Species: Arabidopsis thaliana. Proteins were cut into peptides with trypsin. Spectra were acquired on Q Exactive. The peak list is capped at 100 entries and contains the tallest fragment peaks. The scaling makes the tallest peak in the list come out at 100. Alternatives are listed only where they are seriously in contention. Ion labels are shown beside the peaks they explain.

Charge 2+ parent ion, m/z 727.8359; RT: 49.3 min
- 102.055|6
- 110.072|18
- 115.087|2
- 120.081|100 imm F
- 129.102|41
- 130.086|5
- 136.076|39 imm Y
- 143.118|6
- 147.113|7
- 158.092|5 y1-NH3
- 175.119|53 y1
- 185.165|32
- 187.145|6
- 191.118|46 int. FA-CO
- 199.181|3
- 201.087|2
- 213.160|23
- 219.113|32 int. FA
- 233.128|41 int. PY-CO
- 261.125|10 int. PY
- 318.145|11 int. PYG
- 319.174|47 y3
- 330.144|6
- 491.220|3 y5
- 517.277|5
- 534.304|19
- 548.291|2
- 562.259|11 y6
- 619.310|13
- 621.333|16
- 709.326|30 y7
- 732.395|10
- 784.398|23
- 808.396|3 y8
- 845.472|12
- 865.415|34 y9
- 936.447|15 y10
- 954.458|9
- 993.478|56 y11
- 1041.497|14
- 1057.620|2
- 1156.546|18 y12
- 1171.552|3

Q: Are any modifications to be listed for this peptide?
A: No.

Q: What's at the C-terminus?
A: Arginine, written R.

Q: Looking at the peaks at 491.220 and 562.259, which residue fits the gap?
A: Peak-to-peak difference 71.039; matches alanine (A), residue mass 71.037.

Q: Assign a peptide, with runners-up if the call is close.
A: GGSPYGAGVFAGDGSR
ID confidence: very strong, 99%

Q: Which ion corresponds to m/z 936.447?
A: What appears at m/z 936.447 is y10, namely the last 10 residues (AGVFAGDGSR), charge 1+.

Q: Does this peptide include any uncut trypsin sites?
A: It has none.

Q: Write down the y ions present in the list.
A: y1, y3, y5, y6, y7, y8, y9, y10, y11 and y12.